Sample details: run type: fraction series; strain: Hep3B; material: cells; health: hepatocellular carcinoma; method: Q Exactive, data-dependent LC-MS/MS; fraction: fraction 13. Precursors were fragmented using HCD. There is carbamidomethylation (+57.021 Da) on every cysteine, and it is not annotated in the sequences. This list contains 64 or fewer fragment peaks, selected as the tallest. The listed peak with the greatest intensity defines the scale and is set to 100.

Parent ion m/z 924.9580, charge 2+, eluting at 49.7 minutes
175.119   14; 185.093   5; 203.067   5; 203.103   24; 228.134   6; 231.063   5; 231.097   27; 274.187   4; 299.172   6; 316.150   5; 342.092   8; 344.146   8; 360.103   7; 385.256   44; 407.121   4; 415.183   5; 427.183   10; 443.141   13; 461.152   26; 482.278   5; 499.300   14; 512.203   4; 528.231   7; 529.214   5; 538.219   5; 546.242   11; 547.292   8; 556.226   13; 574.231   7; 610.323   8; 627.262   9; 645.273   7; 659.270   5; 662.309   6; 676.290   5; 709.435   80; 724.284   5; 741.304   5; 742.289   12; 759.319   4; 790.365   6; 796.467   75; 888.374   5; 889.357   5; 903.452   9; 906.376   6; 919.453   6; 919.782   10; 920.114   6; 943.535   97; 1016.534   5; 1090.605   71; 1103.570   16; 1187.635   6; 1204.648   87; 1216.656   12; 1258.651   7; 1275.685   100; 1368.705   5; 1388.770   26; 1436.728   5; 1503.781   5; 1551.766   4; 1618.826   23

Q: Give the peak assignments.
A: y1 = 175.119, y3 = 385.256, y4 = 499.300, y6 = 709.435, y7 = 796.467, y8 = 943.535, y9 = 1090.605, y10 = 1204.648, y11 = 1275.685, y12 = 1388.770, y14 = 1618.826, b2 = 231.097, b4 = 461.152, b5 = 574.231, b6 = 645.273, b7 = 759.319, b8 = 906.376, y11-NH3 = 1258.651, b4-H2O = 443.141, b5-H2O = 556.226, b6-H2O = 627.262, b7-H2O = 741.304, b7-NH3 = 742.289, b8-H2O = 888.374, b8-NH3 = 889.357, a2 = 203.103, a5 = 546.242, int. SP = 185.093, int. N(deam)D-CO = 203.067, int. LN = 228.134, int. N(deam)D = 231.063, int. IAN = 299.172, int. EN(deam)D-H2O = 342.092, int. N(deam)DI = 344.146, int. EN(deam)D = 360.103, int. N(deam)DIA = 415.183

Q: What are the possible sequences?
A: TEN(deam)DIANFFSPLNPIR (99%)

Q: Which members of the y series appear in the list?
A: y1, y3, y4, y6, y7, y8, y9, y10, y11, y12 and y14.

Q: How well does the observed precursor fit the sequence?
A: The deviation from the calculated m/z of 924.9600 is -2.1 ppm.

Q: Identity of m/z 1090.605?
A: For m/z 1090.605, the assignment is y9: the last 9 residues (FFSPLNPIR), charge 1+.